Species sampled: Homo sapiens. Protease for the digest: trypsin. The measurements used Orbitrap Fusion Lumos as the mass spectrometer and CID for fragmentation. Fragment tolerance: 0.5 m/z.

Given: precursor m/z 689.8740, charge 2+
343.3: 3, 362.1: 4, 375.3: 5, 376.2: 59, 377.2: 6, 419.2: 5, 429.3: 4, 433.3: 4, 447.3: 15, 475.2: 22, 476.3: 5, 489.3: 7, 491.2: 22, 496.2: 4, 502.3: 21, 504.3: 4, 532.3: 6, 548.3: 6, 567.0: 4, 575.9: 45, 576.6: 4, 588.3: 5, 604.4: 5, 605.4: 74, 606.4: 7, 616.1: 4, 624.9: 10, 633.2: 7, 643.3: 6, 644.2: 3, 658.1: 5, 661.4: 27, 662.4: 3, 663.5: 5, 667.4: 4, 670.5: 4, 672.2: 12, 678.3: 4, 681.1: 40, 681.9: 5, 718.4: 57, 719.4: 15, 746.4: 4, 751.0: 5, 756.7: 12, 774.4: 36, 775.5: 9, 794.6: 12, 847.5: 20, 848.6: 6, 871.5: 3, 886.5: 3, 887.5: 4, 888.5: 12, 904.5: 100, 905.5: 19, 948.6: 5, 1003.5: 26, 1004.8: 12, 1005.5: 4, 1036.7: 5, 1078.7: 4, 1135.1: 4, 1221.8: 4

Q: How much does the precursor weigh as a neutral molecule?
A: Subtract 1.00728 from the m/z and multiply the result by 2: 1377.733 Da.

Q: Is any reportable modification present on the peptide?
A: Yes. To be listed: a TMT 6/10/11-plex tag on K10.

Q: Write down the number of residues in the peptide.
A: Number of residues: 10.

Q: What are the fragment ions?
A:
491.2	y2
605.4	y3
718.4	y4
847.5	y5
904.5	y6
502.3	y7²⁺
575.9	y8²⁺
475.2	b4
532.3	b5
661.4	b6
774.4	b7
888.5	b8
588.3	y3-NH3
886.5	y6-H2O
887.5	y6-NH3
643.3	b6-H2O
871.5	b8-NH3
447.3	a4
376.2	b3 or y1
1003.5	y7 or b9
681.1	p-H2O²⁺
476.3	b4 iso1
606.4	y3 iso1
644.2	b6-H2O iso1
662.4	b6 iso1
719.4	y4 iso1
775.5	b7 iso1
848.6	y5 iso1
905.5	y6 iso1

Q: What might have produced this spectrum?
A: {"IDFVGELNDK(+229.16)": 0.99}